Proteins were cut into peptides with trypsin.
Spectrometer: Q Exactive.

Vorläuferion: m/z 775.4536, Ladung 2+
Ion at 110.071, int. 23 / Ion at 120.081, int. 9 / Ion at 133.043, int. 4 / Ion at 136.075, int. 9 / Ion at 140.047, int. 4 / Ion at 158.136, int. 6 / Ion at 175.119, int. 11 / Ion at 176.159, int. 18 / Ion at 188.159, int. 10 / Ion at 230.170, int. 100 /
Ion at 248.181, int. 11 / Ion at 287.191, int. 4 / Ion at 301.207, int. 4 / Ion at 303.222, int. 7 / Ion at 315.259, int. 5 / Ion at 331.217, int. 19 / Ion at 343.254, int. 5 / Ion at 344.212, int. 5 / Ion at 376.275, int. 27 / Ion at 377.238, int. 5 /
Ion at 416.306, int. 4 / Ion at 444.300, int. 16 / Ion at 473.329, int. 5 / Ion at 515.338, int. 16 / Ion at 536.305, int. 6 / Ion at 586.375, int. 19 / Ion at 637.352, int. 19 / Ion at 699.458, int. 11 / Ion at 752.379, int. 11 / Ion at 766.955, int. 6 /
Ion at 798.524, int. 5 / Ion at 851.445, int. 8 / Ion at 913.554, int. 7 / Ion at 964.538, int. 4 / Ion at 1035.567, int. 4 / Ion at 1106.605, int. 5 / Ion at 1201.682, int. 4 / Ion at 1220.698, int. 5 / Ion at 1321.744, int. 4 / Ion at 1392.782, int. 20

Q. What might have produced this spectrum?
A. [TMT6plex]-TLAALVDTC[Carbamidomethyl]K[TMT6plex]
Match probability: 0.99
Other possibilities: none close

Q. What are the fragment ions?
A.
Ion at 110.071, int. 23 [unknown] / Ion at 120.081, int. 9 [unknown] / Ion at 133.043, int. 4 [imm(C(cam))] / Ion at 136.075, int. 9 [unknown] / Ion at 140.047, int. 4 [unknown] / Ion at 158.136, int. 6 [unknown] / Ion at 175.119, int. 11 [unknown] / Ion at 176.159, int. 18 [unknown] / Ion at 188.159, int. 10 [unknown] / Ion at 230.170, int. 100 [intact tag] /
Ion at 248.181, int. 11 [unknown] / Ion at 287.191, int. 4 [unknown] / Ion at 301.207, int. 4 [unknown] / Ion at 303.222, int. 7 [a1] / Ion at 315.259, int. 5 [unknown] / Ion at 331.217, int. 19 [b1] / Ion at 343.254, int. 5 [unknown] / Ion at 344.212, int. 5 [unknown] / Ion at 376.275, int. 27 [y1] / Ion at 377.238, int. 5 [unknown] /
Ion at 416.306, int. 4 [a2] / Ion at 444.300, int. 16 [b2] / Ion at 473.329, int. 5 [unknown] / Ion at 515.338, int. 16 [b3] / Ion at 536.305, int. 6 [y2] / Ion at 586.375, int. 19 [b4] / Ion at 637.352, int. 19 [y3] / Ion at 699.458, int. 11 [b5] / Ion at 752.379, int. 11 [y4] / Ion at 766.955, int. 6 [unknown] /
Ion at 798.524, int. 5 [b6] / Ion at 851.445, int. 8 [y5] / Ion at 913.554, int. 7 [b7] / Ion at 964.538, int. 4 [y6] / Ion at 1035.567, int. 4 [y7] / Ion at 1106.605, int. 5 [y8] / Ion at 1201.682, int. 4 [y9-H2O] / Ion at 1220.698, int. 5 [unknown] / Ion at 1321.744, int. 4 [unknown] / Ion at 1392.782, int. 20 [unknown]

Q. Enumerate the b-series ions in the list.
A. b1, b2, b3, b4, b5, b6 and b7.

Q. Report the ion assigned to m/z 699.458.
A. For m/z 699.458, the assignment is b5: the first 5 residues (TLAAL), charge 1+.